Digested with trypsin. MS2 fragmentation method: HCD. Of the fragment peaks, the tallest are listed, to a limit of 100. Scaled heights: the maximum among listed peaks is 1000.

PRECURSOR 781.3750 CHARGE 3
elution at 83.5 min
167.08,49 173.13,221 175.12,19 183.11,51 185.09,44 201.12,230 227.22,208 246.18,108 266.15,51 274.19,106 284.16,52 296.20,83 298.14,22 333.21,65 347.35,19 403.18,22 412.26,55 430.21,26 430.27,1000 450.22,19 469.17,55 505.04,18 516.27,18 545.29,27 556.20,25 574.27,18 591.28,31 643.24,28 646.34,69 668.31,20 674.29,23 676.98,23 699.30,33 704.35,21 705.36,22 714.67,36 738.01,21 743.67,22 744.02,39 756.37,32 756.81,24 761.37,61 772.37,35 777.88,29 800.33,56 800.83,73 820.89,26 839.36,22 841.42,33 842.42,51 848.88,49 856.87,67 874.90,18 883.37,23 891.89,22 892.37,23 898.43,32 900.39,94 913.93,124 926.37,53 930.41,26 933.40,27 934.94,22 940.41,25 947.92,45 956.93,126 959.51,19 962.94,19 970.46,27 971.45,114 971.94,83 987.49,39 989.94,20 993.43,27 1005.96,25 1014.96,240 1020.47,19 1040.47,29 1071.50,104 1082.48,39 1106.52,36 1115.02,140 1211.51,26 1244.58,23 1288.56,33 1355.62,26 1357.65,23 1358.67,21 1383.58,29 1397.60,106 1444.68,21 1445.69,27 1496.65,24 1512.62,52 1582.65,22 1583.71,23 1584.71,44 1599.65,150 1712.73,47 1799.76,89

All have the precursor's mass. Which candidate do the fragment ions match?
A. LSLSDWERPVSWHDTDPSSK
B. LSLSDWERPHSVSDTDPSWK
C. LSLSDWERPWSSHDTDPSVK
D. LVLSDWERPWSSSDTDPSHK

C
b and y ions with a match: 12 for A, 12 for B, 21 for C and 2 for D.

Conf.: firm, 99%
Ion assignments: 246.18 y2, 333.21 y3, 430.27 y4, 545.29 y5, 646.34 y6, 761.37 y7, 898.43 y8, 1355.62 y12, 756.37 y13++, 820.89 y14++, 913.93 y15++, 1014.96 y17++, 676.98 y17+++, 1071.50 y18++, 714.67 y18+++, 1115.02 y19++, 201.12 b2, 516.27 b5, 987.49 b8, 1357.65 b11, 1444.68 b12, 848.88 b14++, 956.93 b16++, 412.26 y4-H2O, 962.94 y16-NH3++, 1005.96 y17-H2O++, 183.11 b2-H2O, 296.20 b3-H2O, 970.46 b8-NH3, 947.92 b16-H2O++, 173.13 a2, 167.08 internal-PS-H2O, 185.09 internal-PS, 266.15 internal-PSV-H2O, 284.16 internal-PSV, 403.18 internal-SLSD, 469.17 internal-HDTD, 1445.69 b12 iso1